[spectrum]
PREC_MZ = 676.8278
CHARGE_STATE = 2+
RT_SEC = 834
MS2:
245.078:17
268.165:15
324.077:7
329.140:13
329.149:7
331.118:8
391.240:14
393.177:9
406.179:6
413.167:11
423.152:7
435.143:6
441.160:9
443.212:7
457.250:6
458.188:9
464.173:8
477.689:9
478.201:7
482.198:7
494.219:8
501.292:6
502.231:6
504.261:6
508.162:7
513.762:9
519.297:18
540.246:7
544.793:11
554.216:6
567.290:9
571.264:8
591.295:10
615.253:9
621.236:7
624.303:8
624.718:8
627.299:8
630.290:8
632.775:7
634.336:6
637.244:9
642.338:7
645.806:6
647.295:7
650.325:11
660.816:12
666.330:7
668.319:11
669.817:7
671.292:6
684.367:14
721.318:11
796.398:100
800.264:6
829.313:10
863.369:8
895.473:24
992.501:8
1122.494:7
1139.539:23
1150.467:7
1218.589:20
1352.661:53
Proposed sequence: VNDEVNYQLMK
How sure: almost certain
PTMs: none | Precursor mass error: -2.3 ppm | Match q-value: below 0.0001 | Species: Saccharomyces cerevisiae | Measured neutral mass: 1351.641 Da | Residues the ladder does not order: L9-K11
Peak assignments: 796.398 y6 | 1352.661 p | 895.473 y7 | 1139.539 y9 | 519.297 y4 | 391.240 y3 | 668.319 p-NH3++ | 441.160 b4-NH3 | 458.188 b4 | 627.299 y10++ | 1122.494 y9-NH3 | 329.149 b3 | 671.292 b6

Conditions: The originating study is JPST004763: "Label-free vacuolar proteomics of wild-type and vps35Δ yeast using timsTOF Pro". In terms of species, the sample is from Saccharomyces cerevisiae. Experimental condition: strain: BY4741; material: isolated vacuoles; genotype: vps35 deletion; time: stationary phase. Protease used: trypsin. Which instrument? timsTOF Pro.